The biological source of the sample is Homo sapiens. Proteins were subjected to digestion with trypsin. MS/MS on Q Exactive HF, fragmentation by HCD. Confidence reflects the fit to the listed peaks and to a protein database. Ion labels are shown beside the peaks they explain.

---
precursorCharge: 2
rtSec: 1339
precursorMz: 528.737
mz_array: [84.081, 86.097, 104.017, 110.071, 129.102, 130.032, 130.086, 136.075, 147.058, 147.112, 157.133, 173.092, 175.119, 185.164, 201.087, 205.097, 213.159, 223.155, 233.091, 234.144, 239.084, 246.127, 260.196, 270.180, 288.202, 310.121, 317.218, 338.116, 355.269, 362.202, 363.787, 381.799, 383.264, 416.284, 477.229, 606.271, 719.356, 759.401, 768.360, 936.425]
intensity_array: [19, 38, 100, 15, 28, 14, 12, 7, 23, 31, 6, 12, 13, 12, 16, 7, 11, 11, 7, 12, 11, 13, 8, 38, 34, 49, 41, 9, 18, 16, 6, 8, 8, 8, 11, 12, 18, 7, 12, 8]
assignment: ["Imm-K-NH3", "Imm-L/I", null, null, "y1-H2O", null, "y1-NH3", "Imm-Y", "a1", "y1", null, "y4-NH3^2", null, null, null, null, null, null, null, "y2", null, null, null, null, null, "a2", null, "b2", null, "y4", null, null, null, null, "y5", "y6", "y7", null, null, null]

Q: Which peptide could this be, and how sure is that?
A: C[+71.0371]YLEDGASK, confident, 99%

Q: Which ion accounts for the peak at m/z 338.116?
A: The ion b2 gives the peak at m/z 338.116; it corresponds to the first 2 residues (CY), charge 1+.

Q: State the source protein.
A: Neuronal growth regulator 1 (NEGR1, Q7Z3B1), residues 60 to 68.